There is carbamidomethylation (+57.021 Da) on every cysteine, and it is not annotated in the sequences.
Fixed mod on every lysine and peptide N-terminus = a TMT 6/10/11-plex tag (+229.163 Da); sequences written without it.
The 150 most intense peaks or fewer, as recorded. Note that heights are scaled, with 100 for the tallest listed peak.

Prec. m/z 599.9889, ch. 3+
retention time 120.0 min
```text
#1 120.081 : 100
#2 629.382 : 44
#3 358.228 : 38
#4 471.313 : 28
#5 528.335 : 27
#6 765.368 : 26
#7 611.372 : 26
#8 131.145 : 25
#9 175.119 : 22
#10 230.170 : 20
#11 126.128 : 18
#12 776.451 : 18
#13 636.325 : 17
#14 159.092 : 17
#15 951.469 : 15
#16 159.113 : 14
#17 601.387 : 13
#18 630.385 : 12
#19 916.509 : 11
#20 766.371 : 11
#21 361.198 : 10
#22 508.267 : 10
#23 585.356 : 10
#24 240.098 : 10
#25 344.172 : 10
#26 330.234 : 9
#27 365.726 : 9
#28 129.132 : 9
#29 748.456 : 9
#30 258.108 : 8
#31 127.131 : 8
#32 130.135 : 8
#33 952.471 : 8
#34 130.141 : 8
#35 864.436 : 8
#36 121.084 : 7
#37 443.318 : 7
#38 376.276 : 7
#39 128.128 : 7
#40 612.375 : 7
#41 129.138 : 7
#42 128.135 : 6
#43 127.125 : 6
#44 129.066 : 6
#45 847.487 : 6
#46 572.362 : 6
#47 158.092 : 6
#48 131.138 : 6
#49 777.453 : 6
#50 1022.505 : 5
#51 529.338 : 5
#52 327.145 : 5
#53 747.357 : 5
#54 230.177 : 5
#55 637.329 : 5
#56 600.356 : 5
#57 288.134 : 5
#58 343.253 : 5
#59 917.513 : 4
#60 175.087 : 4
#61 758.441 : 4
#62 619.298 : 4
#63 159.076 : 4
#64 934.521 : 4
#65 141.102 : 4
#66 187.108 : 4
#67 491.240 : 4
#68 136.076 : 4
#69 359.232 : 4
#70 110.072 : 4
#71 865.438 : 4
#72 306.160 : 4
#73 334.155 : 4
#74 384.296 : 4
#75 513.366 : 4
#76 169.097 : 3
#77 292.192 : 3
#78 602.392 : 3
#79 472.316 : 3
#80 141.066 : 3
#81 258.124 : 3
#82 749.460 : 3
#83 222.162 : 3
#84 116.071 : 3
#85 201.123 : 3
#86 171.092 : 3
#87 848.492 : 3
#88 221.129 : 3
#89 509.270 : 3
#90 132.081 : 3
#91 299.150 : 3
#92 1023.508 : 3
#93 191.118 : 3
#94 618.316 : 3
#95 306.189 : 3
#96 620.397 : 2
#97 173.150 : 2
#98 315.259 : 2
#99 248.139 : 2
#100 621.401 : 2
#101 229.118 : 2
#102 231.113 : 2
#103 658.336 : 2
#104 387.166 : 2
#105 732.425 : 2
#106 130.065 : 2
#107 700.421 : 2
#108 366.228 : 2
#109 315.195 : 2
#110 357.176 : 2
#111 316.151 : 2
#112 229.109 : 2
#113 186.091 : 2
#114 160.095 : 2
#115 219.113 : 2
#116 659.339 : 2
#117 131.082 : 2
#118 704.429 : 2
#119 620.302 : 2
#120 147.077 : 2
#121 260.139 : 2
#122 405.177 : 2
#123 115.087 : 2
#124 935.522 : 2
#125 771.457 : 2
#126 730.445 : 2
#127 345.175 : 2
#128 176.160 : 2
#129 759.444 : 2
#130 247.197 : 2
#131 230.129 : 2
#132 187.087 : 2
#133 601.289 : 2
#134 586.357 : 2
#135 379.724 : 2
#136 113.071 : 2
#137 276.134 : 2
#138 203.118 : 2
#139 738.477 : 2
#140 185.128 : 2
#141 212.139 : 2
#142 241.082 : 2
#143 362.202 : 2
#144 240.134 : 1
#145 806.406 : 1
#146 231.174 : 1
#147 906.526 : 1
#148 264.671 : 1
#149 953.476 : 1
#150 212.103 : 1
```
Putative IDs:
- QIGTFASVEQFWR	confident
Formula: C81[13C]4H125N20[15N]O22
Theoretical neutral mass: 1796.9413 Da
Matched intensity: 82%
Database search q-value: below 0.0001
From protein: Eukaryotic translation initiation factor 4E type 2 (EIF4E2, O60573)
Species: Homo sapiens
Precursor neutral mass: 1796.945 Da
Assigned peaks: 120.081 is imm(F) | 121.084 is imm(F) iso1 | 126.128 is tag reporter | 127.125 is tag reporter | 127.131 is tag reporter | 128.128 is tag reporter | 128.135 is tag reporter | 129.132 is tag reporter | 129.138 is tag reporter | 130.135 is tag reporter | 130.141 is tag reporter | 131.082 is internal-GT-CO | 131.138 is tag reporter | 131.145 is tag reporter | 141.066 is internal-GT-H2O | 158.092 is y1-NH3+ | 159.076 is internal-GT | 159.092 is imm(W) | 159.113 is internal-SV-CO | 160.095 is imm(W) iso1 | 169.097 is internal-SV-H2O | 175.119 is y1+ | 187.108 is internal-SV | 191.118 is internal-FA-CO | 201.123 is internal-VE-CO | 219.113 is internal-FA | 229.118 is internal-VE | 230.170 is whole tag | 231.174 is whole tag iso1 | 240.098 is internal-EQ-H2O | 248.139 is internal-QF-CO | 258.108 is internal-EQ | 276.134 is internal-QF | 306.160 is internal-FW-CO | 316.151 is internal-SVE | 330.234 is a1+ | 334.155 is internal-FW | 344.172 is y2-NH3+ | 345.175 is y2-NH3+ iso1 | 357.176 is internal-VEQ | 358.228 is b1+ | 359.232 is b1+ iso1 | 361.198 is y2+ | 362.202 is y2+ iso1 | 387.166 is internal-EQF-H2O | 405.177 is internal-EQF | 443.318 is a2+ | 471.313 is b2+ | 472.316 is b2+ iso1 | 491.240 is y3-NH3+ | 508.267 is y3+ | 509.270 is y3+ iso1 | 528.335 is b3+ | 529.338 is b3+ iso1 | 601.387 is a4+ | 602.392 is a4+ iso1 | 611.372 is b4-H2O+ | 612.375 is b4-H2O+ iso1 | 618.316 is y4-H2O+ | 619.298 is y4-NH3+ | 620.302 is y4-NH3+ iso1 | 629.382 is b4+ | 630.385 is b4+ iso1 | 636.325 is y4+ | 637.329 is y4+ iso1 | 747.357 is y5-H2O+ | 748.456 is a5+ | 749.460 is a5+ iso1 | 758.441 is b5-H2O+ | 759.444 is b5-H2O+ iso1 | 765.368 is y5+ | 766.371 is y5+ iso1 | 776.451 is b5+ | 777.453 is b5+ iso1 | 847.487 is b6+ | 848.492 is b6+ iso1 | 864.436 is y6+ | 865.438 is y6+ iso1 | 906.526 is a7+ | 916.509 is b7-H2O+ | 917.513 is b7-H2O+ iso1 | 934.521 is b7+ | 935.522 is b7+ iso1 | 951.469 is y7+ | 952.471 is y7+ iso1 | 953.476 is y7+ iso2 | 1022.505 is y8+ | 1023.508 is y8+ iso1

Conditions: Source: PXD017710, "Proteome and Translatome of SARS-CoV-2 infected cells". Taxon: Homo sapiens. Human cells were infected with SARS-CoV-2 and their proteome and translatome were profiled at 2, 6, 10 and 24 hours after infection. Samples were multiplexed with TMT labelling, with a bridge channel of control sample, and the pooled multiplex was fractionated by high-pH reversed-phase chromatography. Sample conditions: run type: fraction series; material: cells; fraction: 7. The protease used was trypsin. Mass spectrometer: Q Exactive HF. Fragmentation method: HCD.